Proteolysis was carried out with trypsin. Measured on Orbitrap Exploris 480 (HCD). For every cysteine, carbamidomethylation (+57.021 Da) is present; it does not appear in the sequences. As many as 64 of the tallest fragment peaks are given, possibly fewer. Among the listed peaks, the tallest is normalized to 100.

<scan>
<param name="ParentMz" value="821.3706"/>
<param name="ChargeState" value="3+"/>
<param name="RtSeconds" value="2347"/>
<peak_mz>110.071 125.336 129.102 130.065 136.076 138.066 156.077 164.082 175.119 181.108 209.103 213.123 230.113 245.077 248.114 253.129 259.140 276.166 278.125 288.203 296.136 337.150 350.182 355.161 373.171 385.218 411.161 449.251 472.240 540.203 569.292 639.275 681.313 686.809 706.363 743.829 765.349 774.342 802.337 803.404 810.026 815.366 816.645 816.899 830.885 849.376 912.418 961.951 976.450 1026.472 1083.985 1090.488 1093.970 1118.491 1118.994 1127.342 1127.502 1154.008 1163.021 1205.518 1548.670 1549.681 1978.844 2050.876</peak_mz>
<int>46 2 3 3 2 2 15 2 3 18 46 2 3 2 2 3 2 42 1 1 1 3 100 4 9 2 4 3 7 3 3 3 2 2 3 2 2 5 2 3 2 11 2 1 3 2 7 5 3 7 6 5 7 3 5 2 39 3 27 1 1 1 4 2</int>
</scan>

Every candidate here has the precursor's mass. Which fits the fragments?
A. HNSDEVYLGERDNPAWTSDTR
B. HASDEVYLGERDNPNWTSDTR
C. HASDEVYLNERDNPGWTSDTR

Answer: B
The matched b and y ions number 6 for A, 25 for B and 19 for C.

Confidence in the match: very high, 99%
Annotation:
* 110.07 = H immonium
* 209.10 = b2+
* 276.17 = y2+
* 1127.50 = y19++
* 1163.02 = y20++
* 181.11 = a2+
* 815.37 = p-H2O+++
* 1026.47 = y17++
* 1093.97 = b19++
* 912.42 = y15++
* 1083.99 = y18++
* 961.95 = y16++
* 1090.49 = y9+
* 1118.99 = y19-NH3++
* 774.34 = y13++
* 411.16 = b4+
* 639.28 = b6+
* 1118.49 = y19-H2O++
* 175.12 = y1+
* 540.20 = b5+
* 976.45 = y8+
* 830.89 = y14++
* 1154.01 = y20-H2O++
* 849.38 = b15++
* 681.31 = y11++
* 743.83 = b13++
* 245.08 = internal DE
* 136.08 = Y immonium
* 802.34 = b7+
* 259.14 = y2-NH3+
* 765.35 = y6+
* 686.81 = b12++
* 1205.52 = y10+
* 278.13 = b3-H2O+
* 296.14 = b3+